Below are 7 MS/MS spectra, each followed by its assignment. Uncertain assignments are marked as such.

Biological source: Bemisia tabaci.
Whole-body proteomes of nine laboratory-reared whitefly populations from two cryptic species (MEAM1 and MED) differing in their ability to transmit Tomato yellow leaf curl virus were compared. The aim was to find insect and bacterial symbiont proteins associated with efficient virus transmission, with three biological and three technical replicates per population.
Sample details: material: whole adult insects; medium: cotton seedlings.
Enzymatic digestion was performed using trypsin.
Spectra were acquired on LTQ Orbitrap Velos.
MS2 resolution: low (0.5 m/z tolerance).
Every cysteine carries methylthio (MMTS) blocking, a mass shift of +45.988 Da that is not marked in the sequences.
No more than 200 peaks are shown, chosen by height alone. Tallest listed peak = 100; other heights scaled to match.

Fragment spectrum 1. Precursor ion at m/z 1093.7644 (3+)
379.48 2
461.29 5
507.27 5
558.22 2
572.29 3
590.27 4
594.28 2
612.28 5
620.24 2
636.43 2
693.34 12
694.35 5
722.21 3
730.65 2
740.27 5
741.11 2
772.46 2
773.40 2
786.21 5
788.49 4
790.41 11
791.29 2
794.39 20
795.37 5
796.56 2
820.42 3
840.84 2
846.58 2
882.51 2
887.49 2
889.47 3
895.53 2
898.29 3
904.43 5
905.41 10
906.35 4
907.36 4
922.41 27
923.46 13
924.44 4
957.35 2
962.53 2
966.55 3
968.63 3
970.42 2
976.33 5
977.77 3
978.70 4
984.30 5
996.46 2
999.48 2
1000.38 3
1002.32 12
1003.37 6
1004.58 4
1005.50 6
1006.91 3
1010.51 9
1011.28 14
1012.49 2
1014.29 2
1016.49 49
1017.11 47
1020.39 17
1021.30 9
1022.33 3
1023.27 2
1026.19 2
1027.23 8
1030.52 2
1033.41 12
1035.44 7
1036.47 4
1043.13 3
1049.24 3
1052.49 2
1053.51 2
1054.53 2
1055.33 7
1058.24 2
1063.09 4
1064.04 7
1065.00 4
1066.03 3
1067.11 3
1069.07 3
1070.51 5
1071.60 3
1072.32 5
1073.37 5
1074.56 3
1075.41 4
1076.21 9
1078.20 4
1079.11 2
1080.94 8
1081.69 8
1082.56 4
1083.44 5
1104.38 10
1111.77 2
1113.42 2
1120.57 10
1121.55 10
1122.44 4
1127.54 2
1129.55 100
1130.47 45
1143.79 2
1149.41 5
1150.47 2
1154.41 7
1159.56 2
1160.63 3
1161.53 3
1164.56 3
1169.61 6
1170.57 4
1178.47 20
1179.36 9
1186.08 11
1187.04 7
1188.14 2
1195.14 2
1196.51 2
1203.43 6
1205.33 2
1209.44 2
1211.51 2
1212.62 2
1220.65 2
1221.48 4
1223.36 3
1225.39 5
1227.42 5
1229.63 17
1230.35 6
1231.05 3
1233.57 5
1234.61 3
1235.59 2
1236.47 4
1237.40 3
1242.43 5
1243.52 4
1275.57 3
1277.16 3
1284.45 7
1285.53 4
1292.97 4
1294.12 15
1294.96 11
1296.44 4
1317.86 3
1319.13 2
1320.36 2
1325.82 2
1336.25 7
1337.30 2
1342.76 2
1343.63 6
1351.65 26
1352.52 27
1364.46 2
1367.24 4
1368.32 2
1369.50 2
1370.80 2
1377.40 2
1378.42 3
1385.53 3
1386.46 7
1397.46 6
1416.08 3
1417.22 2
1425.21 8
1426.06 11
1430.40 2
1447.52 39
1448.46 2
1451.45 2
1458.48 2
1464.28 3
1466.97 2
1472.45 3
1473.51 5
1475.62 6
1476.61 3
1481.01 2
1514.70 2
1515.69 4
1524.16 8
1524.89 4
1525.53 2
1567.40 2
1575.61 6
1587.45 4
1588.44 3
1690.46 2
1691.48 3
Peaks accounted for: y4 507.27, y6 +GE 693.34, y7 +T 794.39, y8 +Q 922.41, y9 +I 1035.44, y12 +CSN 1385.53, y20(2+) 1129.55, y21(2+) +L 1186.08, y22(2+) +S 1229.63, y23(2+) +E 1294.12, y24(2+) +D 1351.65, y27(3+) +PTF 1016.49, b9 1020.39, b21(2+) 1178.47, y8-NH3 905.41, y20-H2O(2+) 1120.57, b9-H2O 1002.32, y6 M+1 694.35, y7 M+1 795.37, y8-NH3 M+1 906.35, y8 M+1 923.46, b9-H2O M+1 1003.37, y9 M+1 1036.47
Suggested sequence: DDPTFDESLPGCHMVDSCSNIQTGEQFGR picked at isotope +2
How sure: 99%

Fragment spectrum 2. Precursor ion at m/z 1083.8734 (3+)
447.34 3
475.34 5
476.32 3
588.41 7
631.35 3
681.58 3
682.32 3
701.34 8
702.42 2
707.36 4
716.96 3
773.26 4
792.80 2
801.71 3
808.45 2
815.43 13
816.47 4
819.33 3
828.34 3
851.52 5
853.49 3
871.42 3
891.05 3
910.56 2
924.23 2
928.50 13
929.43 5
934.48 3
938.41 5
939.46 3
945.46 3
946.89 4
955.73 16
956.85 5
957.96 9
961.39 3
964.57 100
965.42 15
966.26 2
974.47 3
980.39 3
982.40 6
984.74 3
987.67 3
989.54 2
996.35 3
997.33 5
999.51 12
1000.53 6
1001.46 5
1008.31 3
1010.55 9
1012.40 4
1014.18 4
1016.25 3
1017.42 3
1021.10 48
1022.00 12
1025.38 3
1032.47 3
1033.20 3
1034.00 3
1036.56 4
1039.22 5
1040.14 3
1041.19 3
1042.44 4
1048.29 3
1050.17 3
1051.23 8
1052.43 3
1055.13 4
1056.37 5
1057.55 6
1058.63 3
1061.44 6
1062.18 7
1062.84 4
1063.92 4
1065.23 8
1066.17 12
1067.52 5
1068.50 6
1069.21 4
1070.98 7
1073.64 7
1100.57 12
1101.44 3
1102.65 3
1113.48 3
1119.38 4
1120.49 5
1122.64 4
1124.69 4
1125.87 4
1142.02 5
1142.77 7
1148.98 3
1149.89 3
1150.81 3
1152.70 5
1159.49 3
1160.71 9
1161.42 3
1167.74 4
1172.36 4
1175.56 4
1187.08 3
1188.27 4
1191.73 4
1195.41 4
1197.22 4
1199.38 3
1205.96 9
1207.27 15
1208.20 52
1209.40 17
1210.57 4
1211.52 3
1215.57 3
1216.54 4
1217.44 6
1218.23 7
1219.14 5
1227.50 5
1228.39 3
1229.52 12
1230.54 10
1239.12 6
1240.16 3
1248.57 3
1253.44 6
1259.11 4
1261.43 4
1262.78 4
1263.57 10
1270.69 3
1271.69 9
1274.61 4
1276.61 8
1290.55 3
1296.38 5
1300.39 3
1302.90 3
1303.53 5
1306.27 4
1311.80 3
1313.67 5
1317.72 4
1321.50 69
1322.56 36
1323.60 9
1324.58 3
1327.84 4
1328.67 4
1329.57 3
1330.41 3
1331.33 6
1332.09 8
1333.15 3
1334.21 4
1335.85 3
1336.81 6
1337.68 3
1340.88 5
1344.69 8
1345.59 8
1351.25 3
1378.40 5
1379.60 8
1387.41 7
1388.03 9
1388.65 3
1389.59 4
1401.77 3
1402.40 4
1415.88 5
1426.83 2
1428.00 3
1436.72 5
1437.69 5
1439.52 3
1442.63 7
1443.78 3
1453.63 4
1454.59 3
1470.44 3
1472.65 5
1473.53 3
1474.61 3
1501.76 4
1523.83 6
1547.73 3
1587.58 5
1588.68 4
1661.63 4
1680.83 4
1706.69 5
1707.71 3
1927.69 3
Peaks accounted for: y6 701.34, y7 +N 815.43, y8 +L 928.50, y9 +A 999.51, y10 +T 1100.57, y11 +E 1229.52, y12 +V 1328.67, y14 +GS 1472.65, y18(2+) 964.57, y19(2+) +L 1021.10, b7 819.33, b11 1321.50, b13 +PE 1547.73, b18(2+) 1010.55, b25(2+) 1388.03, b19-H2O(2+) 1066.17, y6 M+1 702.42, y7 M+1 816.47, y8 M+1 929.43, y9 M+1 1000.53, y10 M+1 1101.44, y11 M+1 1230.54, b11 M+1 1322.56, y12 M+1 1329.57, y14 M+1 1473.53
Suggested sequence: FVDDVDKFLELPENN(deam)GSVETALNLLGDQR picked at isotope +1
How sure: 80%
Not ruled out: FVDDVDKFLELPEN(deam)NGSVETALNLLGDQR picked at isotope +1, probability 10%

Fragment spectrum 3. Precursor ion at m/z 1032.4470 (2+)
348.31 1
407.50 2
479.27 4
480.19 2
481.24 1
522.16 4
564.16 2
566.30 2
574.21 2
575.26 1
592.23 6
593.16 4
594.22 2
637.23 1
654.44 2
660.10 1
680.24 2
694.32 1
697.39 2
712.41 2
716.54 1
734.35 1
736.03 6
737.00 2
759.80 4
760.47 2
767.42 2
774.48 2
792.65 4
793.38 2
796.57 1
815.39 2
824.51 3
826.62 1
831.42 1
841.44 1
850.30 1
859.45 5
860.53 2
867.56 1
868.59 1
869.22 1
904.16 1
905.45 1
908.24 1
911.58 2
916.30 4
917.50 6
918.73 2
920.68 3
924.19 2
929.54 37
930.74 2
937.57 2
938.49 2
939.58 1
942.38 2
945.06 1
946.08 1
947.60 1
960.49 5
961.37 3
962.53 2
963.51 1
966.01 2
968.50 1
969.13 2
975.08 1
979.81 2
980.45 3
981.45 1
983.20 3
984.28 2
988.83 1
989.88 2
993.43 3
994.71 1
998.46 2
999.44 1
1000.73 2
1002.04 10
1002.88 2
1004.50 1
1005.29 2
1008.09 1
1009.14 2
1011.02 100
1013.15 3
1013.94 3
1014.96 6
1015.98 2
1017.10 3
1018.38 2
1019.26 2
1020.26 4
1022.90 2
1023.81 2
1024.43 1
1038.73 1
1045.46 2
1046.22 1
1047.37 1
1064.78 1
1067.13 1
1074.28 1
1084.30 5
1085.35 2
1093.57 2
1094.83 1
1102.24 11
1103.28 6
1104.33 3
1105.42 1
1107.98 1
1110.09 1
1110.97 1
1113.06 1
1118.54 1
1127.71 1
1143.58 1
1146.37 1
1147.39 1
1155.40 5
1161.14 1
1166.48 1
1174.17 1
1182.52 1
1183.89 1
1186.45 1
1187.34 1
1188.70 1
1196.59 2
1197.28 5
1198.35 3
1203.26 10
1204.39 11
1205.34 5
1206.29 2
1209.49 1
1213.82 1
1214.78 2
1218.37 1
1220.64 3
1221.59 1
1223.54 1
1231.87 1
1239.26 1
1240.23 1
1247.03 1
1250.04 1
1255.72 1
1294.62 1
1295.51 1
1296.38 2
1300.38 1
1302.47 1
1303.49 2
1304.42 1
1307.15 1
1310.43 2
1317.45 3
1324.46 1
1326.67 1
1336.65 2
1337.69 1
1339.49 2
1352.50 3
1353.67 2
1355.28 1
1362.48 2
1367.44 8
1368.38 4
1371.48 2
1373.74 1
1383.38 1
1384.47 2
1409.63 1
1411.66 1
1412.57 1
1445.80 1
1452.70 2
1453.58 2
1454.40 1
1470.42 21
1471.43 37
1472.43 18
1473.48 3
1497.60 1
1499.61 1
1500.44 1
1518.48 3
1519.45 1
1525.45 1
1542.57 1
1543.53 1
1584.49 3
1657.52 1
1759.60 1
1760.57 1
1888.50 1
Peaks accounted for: y5 680.24, y7 +CS 916.30, y9 +GE 1102.24, y10 +T 1203.26, y13 +PAV 1470.42, b4 479.27, b5 +L 592.23, b8 +PAV 859.45, b9 +T 960.49, y9-H2O 1084.30, b5-H2O 574.21, b8 M+1 860.53, b9 M+1 961.37, y9 M+1 1103.28
Suggested sequence: DTCLLPAVTGECSNYVER picked at isotope +2
How sure: 98%

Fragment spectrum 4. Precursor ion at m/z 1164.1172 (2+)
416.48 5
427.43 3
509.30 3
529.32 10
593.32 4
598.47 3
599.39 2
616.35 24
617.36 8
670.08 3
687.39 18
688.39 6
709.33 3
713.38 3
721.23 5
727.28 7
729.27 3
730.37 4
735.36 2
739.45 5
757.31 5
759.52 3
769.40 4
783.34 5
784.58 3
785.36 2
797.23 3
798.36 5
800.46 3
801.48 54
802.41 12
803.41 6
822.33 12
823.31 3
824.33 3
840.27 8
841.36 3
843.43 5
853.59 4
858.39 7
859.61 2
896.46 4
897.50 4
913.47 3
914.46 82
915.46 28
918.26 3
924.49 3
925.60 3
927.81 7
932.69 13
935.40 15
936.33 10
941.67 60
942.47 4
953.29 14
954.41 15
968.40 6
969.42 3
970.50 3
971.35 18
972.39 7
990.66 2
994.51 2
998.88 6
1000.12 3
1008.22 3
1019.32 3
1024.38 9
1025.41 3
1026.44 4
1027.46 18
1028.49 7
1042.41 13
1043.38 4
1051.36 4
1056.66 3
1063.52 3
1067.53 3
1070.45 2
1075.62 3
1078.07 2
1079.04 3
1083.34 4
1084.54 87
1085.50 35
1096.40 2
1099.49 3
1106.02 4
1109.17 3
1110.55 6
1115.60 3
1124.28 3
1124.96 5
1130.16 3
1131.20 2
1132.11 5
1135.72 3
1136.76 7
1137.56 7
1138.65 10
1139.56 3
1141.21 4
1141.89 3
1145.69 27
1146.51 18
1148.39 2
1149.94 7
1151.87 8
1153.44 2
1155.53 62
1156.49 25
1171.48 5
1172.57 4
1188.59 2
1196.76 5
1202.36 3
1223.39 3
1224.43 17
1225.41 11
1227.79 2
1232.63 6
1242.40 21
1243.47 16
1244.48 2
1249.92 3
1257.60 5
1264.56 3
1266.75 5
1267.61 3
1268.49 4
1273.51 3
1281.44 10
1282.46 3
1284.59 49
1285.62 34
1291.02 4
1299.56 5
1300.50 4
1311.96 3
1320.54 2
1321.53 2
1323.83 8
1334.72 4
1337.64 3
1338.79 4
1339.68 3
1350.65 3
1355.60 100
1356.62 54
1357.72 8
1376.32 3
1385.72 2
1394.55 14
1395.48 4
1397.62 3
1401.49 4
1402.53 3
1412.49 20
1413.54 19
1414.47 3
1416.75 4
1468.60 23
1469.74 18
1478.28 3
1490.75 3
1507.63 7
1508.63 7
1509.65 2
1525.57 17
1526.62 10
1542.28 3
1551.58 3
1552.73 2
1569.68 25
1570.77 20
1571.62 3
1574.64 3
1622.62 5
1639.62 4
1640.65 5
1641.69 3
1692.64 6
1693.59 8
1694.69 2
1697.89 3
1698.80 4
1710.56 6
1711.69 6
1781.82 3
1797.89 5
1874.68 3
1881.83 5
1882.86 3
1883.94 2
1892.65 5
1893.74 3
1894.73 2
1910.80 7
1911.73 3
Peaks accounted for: y4 529.32, y5 +S 616.35, y6 +A 687.39, y7 +N 801.48, y8 +L 914.46, y9 +I 1027.46, y10 +G 1084.54, y11 +A 1155.53, y12 +E 1284.59, y13 +A 1355.60, y14 +I 1468.60, y15 +T 1569.68, y16 +Q 1697.89, y18 +PS 1881.83, y18(2+) 941.67, b7 757.31, b8 +T 858.39, b9 +I 971.35, b10 +A 1042.41, b11 +E 1171.48, b12 +A 1242.40, b13 +G 1299.56, b14 +I 1412.49, b15 +L 1525.57, b16 +N 1639.62, b18 +AS 1797.89, b19 +L 1910.80, y11-NH3 1138.65, y13-H2O 1337.64, b8-H2O 840.27, b9-H2O 953.29, b9-NH3 954.41, b10-H2O 1024.38, b11-H2O 1153.44, b12-H2O 1224.43, b13-H2O 1281.44, b14-H2O 1394.55, b15-H2O 1507.63, b16-NH3 1622.62, b17-NH3 1693.59, a7 729.27, y5 M+1 617.36, y6 M+1 688.39, y7 M+1 802.41, y8 M+1 915.46, b9 M+1 972.39, y9 M+1 1028.49, b10 M+1 1043.38, y10 M+1 1085.50, y11-NH3 M+1 1139.56, y11 M+1 1156.49, b11 M+1 1172.57, b12 M+1 1243.47, y12 M+1 1285.62, b13 M+1 1300.50, y13 M+1 1356.62, b14 M+1 1413.54, y14 M+1 1469.74, b15 M+1 1526.62, y15 M+1 1570.77, b17-NH3 M+1 1694.69, y16 M+1 1698.80, b19 M+1 1911.73
Suggested sequence: ELSDPSQTIAEAGILNASLLQR picked at isotope +1
How sure: 99%

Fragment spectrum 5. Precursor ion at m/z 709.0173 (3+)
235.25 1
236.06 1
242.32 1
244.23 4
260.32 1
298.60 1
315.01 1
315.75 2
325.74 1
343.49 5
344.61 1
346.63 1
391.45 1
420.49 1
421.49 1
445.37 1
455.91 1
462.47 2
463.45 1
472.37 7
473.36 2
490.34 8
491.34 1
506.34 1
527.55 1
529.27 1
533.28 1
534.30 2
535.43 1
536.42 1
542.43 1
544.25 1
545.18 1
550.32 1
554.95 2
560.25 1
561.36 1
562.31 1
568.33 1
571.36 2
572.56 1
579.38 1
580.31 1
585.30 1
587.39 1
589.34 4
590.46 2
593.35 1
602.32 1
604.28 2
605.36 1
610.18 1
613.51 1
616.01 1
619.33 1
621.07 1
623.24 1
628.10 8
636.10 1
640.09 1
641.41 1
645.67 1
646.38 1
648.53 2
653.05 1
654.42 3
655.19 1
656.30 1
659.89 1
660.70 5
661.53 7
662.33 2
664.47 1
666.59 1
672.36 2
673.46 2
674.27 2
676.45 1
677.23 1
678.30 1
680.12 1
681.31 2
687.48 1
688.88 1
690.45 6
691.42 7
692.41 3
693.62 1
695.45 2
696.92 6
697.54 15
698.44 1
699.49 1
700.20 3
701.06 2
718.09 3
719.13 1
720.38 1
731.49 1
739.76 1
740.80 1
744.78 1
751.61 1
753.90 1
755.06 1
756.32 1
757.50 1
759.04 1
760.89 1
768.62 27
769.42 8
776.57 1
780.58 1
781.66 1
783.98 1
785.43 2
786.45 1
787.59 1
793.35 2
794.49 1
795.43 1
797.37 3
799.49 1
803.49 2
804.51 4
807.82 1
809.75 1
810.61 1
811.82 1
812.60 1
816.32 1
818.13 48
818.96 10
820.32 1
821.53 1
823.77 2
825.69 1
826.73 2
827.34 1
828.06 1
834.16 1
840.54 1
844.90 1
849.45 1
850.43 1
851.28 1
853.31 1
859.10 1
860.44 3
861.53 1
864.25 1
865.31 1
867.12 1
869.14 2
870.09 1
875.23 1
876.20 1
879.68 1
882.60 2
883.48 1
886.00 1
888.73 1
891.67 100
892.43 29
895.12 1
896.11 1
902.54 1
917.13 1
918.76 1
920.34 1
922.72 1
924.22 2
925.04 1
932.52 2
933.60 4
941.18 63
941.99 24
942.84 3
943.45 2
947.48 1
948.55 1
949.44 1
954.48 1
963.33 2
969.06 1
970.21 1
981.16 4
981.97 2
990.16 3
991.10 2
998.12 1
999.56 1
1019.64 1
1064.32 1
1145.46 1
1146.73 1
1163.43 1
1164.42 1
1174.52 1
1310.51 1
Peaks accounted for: y11(2+) 661.53, y12(2+) +I 718.09, y13(2+) +T 768.62, y14(2+) +V 818.13, y15(2+) +F 891.67, y16(2+) +V 941.18, y16(3+) 628.10, b3 +SGV 244.23, b5 +VF 490.34, b6 +V 589.34, b7 +T 690.45, y6-H2O 697.54, b8-H2O 785.43, b5 M+1 491.34, b6 M+1 590.46, y6-H2O M+1 698.44, b8-H2O M+1 786.45
Suggested sequence: SGVVFVTINVEDCKDPDIK picked at isotope +1
How sure: 90%
Not ruled out: SGVVFVTIN(deam)VEDCKDPDIK, probability 5%
The extra dalton could be deamidation or an isotope peak.

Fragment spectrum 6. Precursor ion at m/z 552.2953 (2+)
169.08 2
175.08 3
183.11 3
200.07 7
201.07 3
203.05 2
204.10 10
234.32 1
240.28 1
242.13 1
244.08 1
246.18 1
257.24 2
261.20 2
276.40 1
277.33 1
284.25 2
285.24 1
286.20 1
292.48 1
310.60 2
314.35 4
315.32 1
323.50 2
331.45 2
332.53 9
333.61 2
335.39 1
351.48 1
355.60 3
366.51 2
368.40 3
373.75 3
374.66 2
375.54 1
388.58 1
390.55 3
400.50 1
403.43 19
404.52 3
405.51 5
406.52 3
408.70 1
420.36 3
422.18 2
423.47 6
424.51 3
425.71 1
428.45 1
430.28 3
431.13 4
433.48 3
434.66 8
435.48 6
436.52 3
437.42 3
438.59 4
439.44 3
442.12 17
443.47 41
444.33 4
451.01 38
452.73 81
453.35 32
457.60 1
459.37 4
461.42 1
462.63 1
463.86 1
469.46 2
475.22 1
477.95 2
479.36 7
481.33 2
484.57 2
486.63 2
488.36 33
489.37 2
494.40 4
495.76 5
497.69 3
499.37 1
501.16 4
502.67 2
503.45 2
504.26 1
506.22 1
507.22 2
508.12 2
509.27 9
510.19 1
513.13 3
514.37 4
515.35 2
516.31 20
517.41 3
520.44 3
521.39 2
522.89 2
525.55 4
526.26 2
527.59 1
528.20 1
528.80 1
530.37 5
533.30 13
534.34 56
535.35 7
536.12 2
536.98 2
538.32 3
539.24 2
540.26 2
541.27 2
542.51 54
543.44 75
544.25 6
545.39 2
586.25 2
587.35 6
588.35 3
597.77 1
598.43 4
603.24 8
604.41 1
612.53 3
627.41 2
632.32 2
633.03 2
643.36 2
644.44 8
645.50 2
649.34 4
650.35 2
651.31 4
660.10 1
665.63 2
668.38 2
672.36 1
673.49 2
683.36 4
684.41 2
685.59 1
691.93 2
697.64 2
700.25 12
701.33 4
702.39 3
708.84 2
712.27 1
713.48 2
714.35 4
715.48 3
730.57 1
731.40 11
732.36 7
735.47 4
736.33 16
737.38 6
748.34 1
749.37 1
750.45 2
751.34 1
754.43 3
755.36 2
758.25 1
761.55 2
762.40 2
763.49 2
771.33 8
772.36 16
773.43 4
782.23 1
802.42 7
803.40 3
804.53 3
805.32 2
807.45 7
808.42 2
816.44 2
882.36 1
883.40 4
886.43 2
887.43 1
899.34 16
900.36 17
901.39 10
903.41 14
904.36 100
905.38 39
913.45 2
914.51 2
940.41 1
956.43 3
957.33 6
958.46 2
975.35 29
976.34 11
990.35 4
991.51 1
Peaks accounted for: y2 +GK 204.10, y7 644.44, y9 +ME 904.36, y9(2+) 452.73, y10 +A 975.35, y10(2+) 488.36, b2 +KA 200.07, b8 772.36, b9 +Q 900.36, b2-NH3 183.11, b4-H2O 442.12, b7-H2O 683.36, b9-NH3 883.40, parent-H2O(2+) 543.44, y7 M+1 645.50, b7-H2O M+1 684.41, b9 M+1 901.39, y9 M+1 905.38, y10 M+1 976.34
Suggested sequence: KAMEAVAAQGK
How sure: 85%
Not ruled out: KAPASTSAWGK, probability 10%
Another sequence also explains some of the peaks.

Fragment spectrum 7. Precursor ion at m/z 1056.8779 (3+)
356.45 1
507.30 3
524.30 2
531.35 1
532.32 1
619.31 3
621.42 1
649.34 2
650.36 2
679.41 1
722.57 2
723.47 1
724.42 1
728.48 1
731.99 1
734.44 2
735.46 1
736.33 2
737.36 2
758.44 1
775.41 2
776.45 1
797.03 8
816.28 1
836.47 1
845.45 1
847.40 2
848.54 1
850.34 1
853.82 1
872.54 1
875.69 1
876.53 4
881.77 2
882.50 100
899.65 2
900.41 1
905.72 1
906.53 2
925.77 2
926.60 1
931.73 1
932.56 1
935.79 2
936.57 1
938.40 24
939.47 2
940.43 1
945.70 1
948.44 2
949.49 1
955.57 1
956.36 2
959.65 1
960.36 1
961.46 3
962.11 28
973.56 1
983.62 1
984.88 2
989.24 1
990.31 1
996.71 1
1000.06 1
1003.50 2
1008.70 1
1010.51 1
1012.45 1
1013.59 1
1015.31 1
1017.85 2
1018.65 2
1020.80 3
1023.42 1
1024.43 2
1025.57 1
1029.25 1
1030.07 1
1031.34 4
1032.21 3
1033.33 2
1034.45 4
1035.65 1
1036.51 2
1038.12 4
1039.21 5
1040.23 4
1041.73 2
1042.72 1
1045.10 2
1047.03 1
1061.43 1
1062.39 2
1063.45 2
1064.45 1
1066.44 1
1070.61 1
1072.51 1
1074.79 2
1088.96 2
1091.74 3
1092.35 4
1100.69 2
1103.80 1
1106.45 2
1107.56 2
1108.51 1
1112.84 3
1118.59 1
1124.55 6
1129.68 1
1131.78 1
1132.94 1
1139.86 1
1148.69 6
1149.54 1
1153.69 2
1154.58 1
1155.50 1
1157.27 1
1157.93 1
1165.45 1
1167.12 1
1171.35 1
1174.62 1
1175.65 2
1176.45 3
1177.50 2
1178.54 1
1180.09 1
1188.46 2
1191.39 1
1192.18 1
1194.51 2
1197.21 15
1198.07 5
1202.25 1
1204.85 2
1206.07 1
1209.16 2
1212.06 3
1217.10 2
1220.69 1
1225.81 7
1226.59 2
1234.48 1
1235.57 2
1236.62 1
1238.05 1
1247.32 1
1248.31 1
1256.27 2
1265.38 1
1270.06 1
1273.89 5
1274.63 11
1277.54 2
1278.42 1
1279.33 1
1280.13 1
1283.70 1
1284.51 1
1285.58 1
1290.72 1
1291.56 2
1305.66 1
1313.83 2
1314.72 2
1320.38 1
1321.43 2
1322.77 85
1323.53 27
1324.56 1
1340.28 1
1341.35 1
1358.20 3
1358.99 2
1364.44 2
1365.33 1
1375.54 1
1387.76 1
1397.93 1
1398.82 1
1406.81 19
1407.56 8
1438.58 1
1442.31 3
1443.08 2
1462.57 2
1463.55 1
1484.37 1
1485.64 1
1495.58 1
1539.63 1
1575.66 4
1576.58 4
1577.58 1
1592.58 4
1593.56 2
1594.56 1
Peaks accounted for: y5 619.31, y7 +ID 847.40, y8 +T 948.44, y10 +DL 1176.45, y14(2+) 797.03, y21(2+) 1148.69, y22(2+) +P 1197.21, y23(2+) +G 1225.81, y24(2+) +P 1274.63, y25(2+) +P 1322.77, y25(3+) 882.50, y26(2+) +A 1358.20, y27(2+) +P 1406.81, y27(3+) 938.40, y28(2+) +A 1442.31, y28(3+) 962.11, b6 524.30, b16 1462.57, b6-NH3 507.30, y7 M+1 848.54, y8 M+1 949.49, y10 M+1 1177.50, b16 M+1 1463.55
Suggested sequence: NGIAPAPPGPPPPPMALPAFTDLTIDNSKDR picked at isotope +1
How sure: 95%